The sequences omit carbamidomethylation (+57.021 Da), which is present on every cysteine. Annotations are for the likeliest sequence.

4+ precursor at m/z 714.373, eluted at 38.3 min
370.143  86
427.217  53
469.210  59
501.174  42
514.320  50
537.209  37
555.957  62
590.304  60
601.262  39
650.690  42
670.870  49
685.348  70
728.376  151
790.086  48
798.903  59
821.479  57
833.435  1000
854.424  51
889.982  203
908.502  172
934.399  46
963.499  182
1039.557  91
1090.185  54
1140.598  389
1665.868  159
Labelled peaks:
y4: 514.320
y7 +GHL: 821.479
y8 +S: 908.502
y9 +M: 1039.557
y10 +T: 1140.598
y12^2 +TV: 670.870
y13^2 +D: 728.376
y15 +PL: 1665.868
y15^2: 833.435
y15^3: 555.957
y16^2 +L: 889.982
y17^2 +M[Oxidation]: 963.499
y21^3: 790.086
b4-H2O: 370.143
b5-H2O: 469.210
int(PLDT): 427.217
int(PVFVM[Oxidation]): 590.304
Possible peptides:
1. NDASVPVFVM[Oxidation]LPLDTVTMSGHLNKPR, 0.90
PTMs: oxidation on M10; Elemental formula: C125H204N34O38S2; Explained intensity: 87%; Bond coverage: 11 of 25; Measured neutral mass: 2853.463 Da

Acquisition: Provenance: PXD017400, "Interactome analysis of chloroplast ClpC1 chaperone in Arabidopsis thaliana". Derived from Arabidopsis thaliana. The digest was prepared with trypsin. Note that the instrument was Q Exactive.